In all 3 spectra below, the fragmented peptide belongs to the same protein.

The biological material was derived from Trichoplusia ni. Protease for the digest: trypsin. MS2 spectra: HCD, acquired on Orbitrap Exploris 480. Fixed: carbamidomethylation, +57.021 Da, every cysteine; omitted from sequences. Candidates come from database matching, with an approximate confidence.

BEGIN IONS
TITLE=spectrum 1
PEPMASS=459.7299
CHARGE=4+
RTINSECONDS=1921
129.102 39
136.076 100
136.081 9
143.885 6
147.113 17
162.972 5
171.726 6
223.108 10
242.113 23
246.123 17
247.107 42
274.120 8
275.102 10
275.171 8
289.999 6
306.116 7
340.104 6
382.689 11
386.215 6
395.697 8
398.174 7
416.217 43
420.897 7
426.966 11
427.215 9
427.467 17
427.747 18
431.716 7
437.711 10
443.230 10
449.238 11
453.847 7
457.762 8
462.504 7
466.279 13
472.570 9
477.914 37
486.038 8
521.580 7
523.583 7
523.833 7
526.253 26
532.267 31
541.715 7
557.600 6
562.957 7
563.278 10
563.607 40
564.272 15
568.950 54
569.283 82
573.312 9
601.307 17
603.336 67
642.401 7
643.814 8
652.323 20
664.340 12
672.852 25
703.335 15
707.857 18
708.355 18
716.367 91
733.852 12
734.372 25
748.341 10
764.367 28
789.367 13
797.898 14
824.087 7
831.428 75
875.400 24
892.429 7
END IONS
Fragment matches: 147.113 y1, 466.279 y3, 603.336 y4, 734.372 y5, 831.428 y6, 416.217 y6++, 672.852 y10++, 716.367 y11++, 477.914 y11+++, 797.898 y12++, 532.267 y12+++, 242.113 b2, 129.102 y1-H2O, 664.340 y10-NH3++, 707.857 y11-NH3++, 386.215 int. QRT, 136.076 imm Y, 708.355 y11-NH3++ isotope
Putative peptide: [+42.0106]-AQYSQRTQPMHRYK
Reliability: very strong, 99%

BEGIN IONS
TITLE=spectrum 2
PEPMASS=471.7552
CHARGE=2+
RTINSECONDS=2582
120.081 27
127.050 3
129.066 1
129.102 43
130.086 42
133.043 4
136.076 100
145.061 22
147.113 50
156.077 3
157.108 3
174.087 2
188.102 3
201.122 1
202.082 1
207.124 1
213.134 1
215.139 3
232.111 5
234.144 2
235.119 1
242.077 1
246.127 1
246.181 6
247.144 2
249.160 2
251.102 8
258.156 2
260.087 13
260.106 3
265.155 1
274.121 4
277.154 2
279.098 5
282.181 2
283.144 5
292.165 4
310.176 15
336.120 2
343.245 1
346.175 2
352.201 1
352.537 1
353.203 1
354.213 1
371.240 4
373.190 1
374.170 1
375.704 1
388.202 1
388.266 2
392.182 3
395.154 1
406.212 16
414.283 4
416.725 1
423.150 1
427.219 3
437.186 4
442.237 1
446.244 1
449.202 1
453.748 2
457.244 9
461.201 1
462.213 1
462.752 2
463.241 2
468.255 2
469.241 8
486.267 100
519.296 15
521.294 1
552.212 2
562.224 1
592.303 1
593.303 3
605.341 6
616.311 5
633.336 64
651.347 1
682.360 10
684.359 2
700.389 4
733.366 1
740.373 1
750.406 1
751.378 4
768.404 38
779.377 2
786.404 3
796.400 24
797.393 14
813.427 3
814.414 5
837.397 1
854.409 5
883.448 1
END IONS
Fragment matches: 147.113 y1, 310.176 y2, 457.244 y3, 786.404 y6, 258.156 b2, 371.240 b3, 486.267 b4, 633.336 b5, 796.400 b6, 129.102 y1-H2O, 130.086 y1-NH3, 292.165 y2-H2O, 354.213 b3-NH3, 468.255 b4-H2O, 469.241 b4-NH3, 616.311 b5-NH3, 779.377 b6-NH3, 343.245 a3, 605.341 a5, 768.404 a6, 462.752 p-H2O++, 463.241 p-NH3++, 215.139 int. TL, 120.081 imm F, 136.076 imm Y
Putative peptide: RTLDFYK
Reliability: very strong, 99%

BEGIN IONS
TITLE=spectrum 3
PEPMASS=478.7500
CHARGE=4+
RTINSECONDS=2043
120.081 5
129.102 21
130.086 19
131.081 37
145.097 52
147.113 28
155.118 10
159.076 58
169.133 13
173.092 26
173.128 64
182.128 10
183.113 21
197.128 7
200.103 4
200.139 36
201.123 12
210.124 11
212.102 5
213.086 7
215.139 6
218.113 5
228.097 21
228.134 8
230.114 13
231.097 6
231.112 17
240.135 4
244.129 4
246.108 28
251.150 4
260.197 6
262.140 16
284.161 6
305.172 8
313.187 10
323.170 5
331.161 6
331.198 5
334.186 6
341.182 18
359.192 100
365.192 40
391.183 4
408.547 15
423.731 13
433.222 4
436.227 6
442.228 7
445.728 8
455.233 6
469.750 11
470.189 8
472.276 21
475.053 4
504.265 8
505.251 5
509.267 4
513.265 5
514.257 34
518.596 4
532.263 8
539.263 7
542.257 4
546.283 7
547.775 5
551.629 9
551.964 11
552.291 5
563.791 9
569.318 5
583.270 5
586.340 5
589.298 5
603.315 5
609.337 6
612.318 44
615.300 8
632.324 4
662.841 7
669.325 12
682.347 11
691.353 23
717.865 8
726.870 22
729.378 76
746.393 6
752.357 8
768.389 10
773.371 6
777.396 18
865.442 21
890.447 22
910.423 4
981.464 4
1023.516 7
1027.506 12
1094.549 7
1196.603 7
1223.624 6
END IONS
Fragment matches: 147.113 y1, 262.140 y2, 472.276 y4, 609.337 y5, 305.172 y5++, 746.393 y6, 890.447 y8, 445.728 y8++, 1027.506 y9, 514.257 y9++, 563.791 y10++, 1223.624 y11, 612.318 y11++, 408.547 y11+++, 662.841 y12++, 442.228 y12+++, 691.353 y13++, 726.870 y14++, 159.076 b2, 246.108 b3, 359.192 b4, 777.396 b16++, 518.596 b16+++, 129.102 y1-H2O, 130.086 y1-NH3, 244.129 y2-H2O, 505.251 y9-H2O++, 603.315 y11-H2O++, 682.347 y13-H2O++, 717.865 y14-H2O++, 228.097 b3-H2O, 341.182 b4-H2O, 513.265 b6-H2O, 768.389 b9-H2O, 131.081 a2, 218.113 a3, 331.198 a4, 145.097 int. TA-CO, 169.133 int. PV-CO, 173.092 int. TA, 173.128 int. SI-CO, 183.113 int. SI-H2O, 197.128 int. PV, 201.123 int. SI, 212.102 int. TAG-H2O, 213.086 int. PD, 215.139 int. IT, 230.114 int. TAG, 251.150 int. HL, 331.161 int. TAGT, 334.186 int. PVH, 615.300 int. PVHGSH
Putative peptide: TGSITAGTPVHGSHHLPDK
Reliability: strong, 90%

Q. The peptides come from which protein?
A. Uncharacterized protein LOC113495989 isoform X1 (LOC113495989, A0A7E5VRB3).